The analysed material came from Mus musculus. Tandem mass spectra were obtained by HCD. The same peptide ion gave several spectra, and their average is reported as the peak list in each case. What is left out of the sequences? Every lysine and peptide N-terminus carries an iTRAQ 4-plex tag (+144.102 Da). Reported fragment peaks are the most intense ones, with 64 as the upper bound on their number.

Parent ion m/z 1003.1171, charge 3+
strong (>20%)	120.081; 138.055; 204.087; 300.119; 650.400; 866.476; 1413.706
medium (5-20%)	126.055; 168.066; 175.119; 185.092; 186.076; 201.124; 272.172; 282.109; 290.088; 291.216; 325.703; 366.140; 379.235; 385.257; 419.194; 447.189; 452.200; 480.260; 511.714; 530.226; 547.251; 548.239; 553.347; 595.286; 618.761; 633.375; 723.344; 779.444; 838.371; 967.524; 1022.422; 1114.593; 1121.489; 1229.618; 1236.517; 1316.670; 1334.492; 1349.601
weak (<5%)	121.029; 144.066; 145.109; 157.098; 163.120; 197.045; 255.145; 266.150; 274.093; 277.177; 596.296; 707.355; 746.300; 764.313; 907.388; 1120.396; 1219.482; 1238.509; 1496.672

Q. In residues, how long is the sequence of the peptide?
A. It has 25 residues.

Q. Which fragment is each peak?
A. {"y1": 175.119, "y2": 272.172, "y3": 385.257, "y5": 553.347, "y5++": 277.177, "y6": 650.400, "y6++": 325.703, "y7": 779.444, "y8": 866.476, "y9": 967.524, "y10": 1114.593, "y11": 1229.618, "y13": 1413.706, "y13++": 707.355, "b3": 480.260, "b4": 595.286, "b5": 723.344, "b6": 838.371, "b8": 1120.396, "b10": 1334.492, "y2-NH3": 255.145, "y6-NH3": 633.375, "b7-H3PO4": 907.388, "b8-H3PO4": 1022.422, "b9-H3PO4": 1121.489, "b10-H3PO4": 1236.517, "b11-H3PO4": 1349.601, "b12-H3PO4": 1496.672, "int(PS-CO)": 157.098, "int(PS)": 185.092, "int(PPA)": 266.150, "int(PSD-H2O)": 282.109, "int(PSD)": 300.119, "int(PPAL)": 379.235, "int(FPSD)": 447.189, "int(PSDFT)": 548.239, "imm F": 120.081, "tag ion": 145.109, "b4 M+1": 596.296}

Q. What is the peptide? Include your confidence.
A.
1. TSFDQDS[+79.9663]DVDIFPSDFTSEPPALPR - 0.99

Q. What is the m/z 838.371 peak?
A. mz=838.371; ion=b6; description=the first 6 residues (TSFDQD), charge 1+

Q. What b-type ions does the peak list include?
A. b3, b4, b5, b6, b8 and b10.

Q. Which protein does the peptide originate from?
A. DNA topoisomerase 2-beta (Top2b, Q64511), residues 1562 to 1586.

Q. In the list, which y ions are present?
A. y1, y2, y3, y5, y6, y7, y8, y9, y10, y11 and y13.